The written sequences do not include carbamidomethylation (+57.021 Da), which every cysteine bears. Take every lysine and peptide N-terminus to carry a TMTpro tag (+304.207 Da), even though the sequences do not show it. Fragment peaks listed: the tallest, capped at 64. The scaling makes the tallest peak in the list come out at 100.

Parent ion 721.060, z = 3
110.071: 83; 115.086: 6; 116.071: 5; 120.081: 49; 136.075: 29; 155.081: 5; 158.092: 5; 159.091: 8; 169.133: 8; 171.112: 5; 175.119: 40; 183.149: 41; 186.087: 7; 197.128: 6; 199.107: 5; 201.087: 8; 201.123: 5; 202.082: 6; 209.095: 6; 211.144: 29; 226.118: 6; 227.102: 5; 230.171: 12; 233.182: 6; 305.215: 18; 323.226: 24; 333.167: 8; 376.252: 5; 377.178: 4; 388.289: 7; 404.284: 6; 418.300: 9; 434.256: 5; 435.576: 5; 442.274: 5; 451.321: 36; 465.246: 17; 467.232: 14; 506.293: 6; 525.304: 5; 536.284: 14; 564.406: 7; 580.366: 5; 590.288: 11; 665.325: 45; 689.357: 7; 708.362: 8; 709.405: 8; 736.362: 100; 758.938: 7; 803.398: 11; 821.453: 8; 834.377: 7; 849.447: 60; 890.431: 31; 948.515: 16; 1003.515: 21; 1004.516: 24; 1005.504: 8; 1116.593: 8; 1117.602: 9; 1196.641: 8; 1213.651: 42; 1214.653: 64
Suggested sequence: CAEALVPLLSNVNVSDR
Assignment confidence: confident
PTMs: only the fixed ones | Calculated monoisotopic mass: 2160.1533 Da | Backbone bonds with an ion: 14 of 16 | From protein: Serine/threonine-protein phosphatase 6 regulatory ankyrin repeat subunit A (ANKRD28, O15084) | Protein positions: 122-138 | Neutral mass: 2160.158 Da
Annotated peaks:
110.071: 83 n/a; 115.086: 6 n/a; 116.071: 5 n/a; 120.081: 49 n/a; 136.075: 29 n/a; 155.081: 5 n/a; 158.092: 5 y1-NH3+; 159.091: 8 n/a; 169.133: 8 internal-VP-CO; 171.112: 5 n/a; 175.119: 40 y1+; 183.149: 41 internal-PL-CO; 186.087: 7 n/a; 197.128: 6 internal-VP; 199.107: 5 n/a; 201.087: 8 internal-AE; 201.123: 5 internal-LS; 202.082: 6 internal-SN; 209.095: 6 n/a; 211.144: 29 internal-PL; 226.118: 6 n/a; 227.102: 5 n/a; 230.171: 12 n/a; 233.182: 6 n/a; 305.215: 18 tag ion; 323.226: 24 n/a; 333.167: 8 n/a; 376.252: 5 n/a; 377.178: 4 y3+; 388.289: 7 n/a; 404.284: 6 n/a; 418.300: 9 n/a; 434.256: 5 n/a; 435.576: 5 n/a; 442.274: 5 n/a; 451.321: 36 n/a; 465.246: 17 b1+; 467.232: 14 n/a; 506.293: 6 n/a; 525.304: 5 internal-PLLSN; 536.284: 14 b2+; 564.406: 7 n/a; 580.366: 5 n/a; 590.288: 11 y5+; 665.325: 45 b3+; 689.357: 7 y6+; 708.362: 8 a4+; 709.405: 8 n/a; 736.362: 100 b4+; 758.938: 7 n/a; 803.398: 11 y7+; 821.453: 8 a5+; 834.377: 7 n/a; 849.447: 60 b5+; 890.431: 31 y8+; 948.515: 16 b6+; 1003.515: 21 y9+; 1004.516: 24 y9+ M+1; 1005.504: 8 n/a; 1116.593: 8 y10+; 1117.602: 9 y10+ M+1; 1196.641: 8 n/a; 1213.651: 42 y11+; 1214.653: 64 n/a

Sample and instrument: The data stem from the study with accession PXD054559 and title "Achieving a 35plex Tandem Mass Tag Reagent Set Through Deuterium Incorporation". In terms of species, the sample is from Homo sapiens. For digestion, trypsin was used. Peptide fragmentation: HCD.